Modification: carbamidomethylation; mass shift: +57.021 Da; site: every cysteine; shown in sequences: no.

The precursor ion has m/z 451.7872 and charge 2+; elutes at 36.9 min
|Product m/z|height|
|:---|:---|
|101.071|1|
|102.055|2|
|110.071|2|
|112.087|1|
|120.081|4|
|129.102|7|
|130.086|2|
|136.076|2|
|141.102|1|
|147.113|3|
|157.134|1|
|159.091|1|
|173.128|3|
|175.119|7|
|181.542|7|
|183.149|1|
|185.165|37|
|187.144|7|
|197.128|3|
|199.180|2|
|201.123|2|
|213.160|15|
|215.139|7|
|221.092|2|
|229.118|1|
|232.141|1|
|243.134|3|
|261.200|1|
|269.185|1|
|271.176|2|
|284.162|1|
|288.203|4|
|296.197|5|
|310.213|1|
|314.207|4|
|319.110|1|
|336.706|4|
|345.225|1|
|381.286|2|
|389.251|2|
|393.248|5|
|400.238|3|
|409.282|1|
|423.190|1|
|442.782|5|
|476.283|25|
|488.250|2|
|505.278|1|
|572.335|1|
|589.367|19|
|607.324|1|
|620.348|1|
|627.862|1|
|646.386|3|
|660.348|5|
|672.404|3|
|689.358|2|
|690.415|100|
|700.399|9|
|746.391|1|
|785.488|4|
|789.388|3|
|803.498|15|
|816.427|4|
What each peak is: imm. R-NH3 at 112.087 | int. IS-CO at 173.128 | y1 at 175.119 | a2 at 185.165 | int. LT-CO at 187.144 | int. LT-H2O at 197.128 | int. IS at 201.123 | b2 at 213.160 | int. LT at 215.139 | y2-NH3 at 271.176 | y2 at 288.203 | b3-H2O at 296.197 | b3 at 314.207 | y6-H2O 2+ at 336.706 | y3 at 389.251 | y7-H2O 2+ at 393.248 | b4-H2O at 409.282 | precursor-H2O 2+ at 442.782 | y4 at 476.283 | y5-NH3 at 572.335 | y5 at 589.367 | y6-H2O at 672.404 | y6 at 690.415 | y7-H2O at 785.488 | y7 at 803.498
Possible identities:
#1 VLTISTLR	99%
Modified residues: none; Monoisotopic mass: 901.5597 Da; Mass error: +0.2 ppm; Share of listed intensity explained: 76%; Bonds covered: 7 of 7; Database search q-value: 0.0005; Protein: Nucleosome-remodeling factor subunit BPTF (BPTF, Q12830); Position in protein: 900-907

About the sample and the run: The specimen is from Homo sapiens. Conditions of this sample: strain: JVM2; material: nuclear protein extract; genotype: BioID2 only (control); treatment: doxycycline 0.1 ug/mL and biotin 50 uM; time: 24 h; extract: streptavidin pull-down of biotinylated proteins. Cleaved with trypsin. Tandem mass spectra were obtained on Orbitrap Fusion Lumos by means of HCD fragmentation.